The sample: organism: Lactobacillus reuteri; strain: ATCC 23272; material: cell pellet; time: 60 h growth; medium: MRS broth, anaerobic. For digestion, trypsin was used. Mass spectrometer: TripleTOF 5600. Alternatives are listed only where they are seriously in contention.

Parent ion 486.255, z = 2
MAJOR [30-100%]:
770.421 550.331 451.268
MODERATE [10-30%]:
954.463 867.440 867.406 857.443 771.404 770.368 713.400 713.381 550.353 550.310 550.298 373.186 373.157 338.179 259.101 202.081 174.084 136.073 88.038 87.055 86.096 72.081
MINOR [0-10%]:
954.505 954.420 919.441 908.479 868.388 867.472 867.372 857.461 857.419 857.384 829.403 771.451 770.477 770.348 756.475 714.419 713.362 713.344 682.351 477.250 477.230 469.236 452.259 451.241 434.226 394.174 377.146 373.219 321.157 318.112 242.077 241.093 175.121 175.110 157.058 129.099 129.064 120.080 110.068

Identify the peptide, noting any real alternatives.
NSGYVLYR
How sure: 0.99
Could also be: none close

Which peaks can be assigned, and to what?
Imm-V = 72.081, Imm-L/I = 86.096, a1 = 87.055, Imm-Y = 136.073, a2 = 174.084, y1 = 175.121, b2 = 202.081, b3-H2O = 241.093, b3-NH3 = 242.077, b3 = 259.101, y2-NH3 = 321.157, y2 = 338.179, y3-NH3 = 434.226, y3 = 451.268, precursor-H2O^2+ = 477.250, y4 = 550.331, y5 = 713.400, y6 = 770.421, y7 = 857.443

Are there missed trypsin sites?
No.

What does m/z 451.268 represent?
The annotation at m/z 451.268 is y3, which stands for the last 3 residues (LYR), charge 1+.